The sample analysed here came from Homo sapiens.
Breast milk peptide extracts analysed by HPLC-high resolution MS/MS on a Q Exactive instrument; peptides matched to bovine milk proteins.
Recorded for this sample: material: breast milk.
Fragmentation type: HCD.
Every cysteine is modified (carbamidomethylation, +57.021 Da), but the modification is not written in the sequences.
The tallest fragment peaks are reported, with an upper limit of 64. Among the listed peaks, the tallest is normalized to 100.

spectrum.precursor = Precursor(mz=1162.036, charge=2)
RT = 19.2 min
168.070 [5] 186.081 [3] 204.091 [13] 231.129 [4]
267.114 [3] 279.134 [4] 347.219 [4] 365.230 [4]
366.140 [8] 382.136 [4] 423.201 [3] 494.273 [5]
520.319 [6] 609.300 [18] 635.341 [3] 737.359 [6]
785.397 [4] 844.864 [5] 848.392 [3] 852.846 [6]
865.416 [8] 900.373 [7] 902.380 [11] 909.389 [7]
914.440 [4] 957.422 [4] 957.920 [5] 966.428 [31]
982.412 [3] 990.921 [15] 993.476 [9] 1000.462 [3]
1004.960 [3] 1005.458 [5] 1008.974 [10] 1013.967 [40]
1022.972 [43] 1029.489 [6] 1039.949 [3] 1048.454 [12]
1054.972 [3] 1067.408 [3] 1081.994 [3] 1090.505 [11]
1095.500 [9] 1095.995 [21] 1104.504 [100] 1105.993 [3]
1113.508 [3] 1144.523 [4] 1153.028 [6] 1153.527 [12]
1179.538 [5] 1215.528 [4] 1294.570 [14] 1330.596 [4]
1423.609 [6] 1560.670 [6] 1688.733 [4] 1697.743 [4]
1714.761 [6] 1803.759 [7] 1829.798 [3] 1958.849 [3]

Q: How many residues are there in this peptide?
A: 19 amino acid residues.

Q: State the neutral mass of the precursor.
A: 2322.057 Da, calculated as (m/z − 1.00728) × 2.

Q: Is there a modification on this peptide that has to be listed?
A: The answer is no.

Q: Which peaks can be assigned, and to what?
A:
279.13,y(2) +YP
520.32,y(4) +KI
635.34,y(5) +D
1144.52,y(9)
1330.60,y(11) +GE
1714.76,y(14) +QQQ
1829.80,y(15) +D
1958.85,y(16) +E
1048.45,y(17) 2+ +H
365.23,b(3) +VKH
494.27,b(4) +E
609.30,b(5) +D
737.36,b(6) +Q
865.42,b(7) +Q
993.48,b(8) +Q
1179.54,b(10) +GE
1294.57,b(11) +D
1423.61,b(12) +E
1560.67,b(13) +H
1688.73,b(14) +Q
844.86,b(14) 2+
1803.76,b(15) +D
902.38,b(15) 2+
966.43,b(16) 2+ +K
1022.97,b(17) 2+ +I
1104.50,b(18) 2+ +Y
1697.74,y(14)-NH3
1039.95,y(17)-NH3 2+
347.22,b(3)-H2O
848.39,b(7)-NH3
957.42,b(16)-H2O 2+
957.92,b(16)-NH3 2+
1013.97,b(17)-H2O 2+
1095.50,b(18)-H2O 2+
1096.00,b(18)-NH3 2+
1153.03,precursor-H2O 2+
1153.53,precursor-NH3 2+
382.14,HED internal

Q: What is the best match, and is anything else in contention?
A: VKHEDQQQGEDEHQDKIYP
Confidence: confident, 99%
Not ruled out: none close

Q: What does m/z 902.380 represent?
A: The peak at m/z 902.380 is b(15) 2+: the first 15 residues (VKHEDQQQGEDEHQD), charge 2+.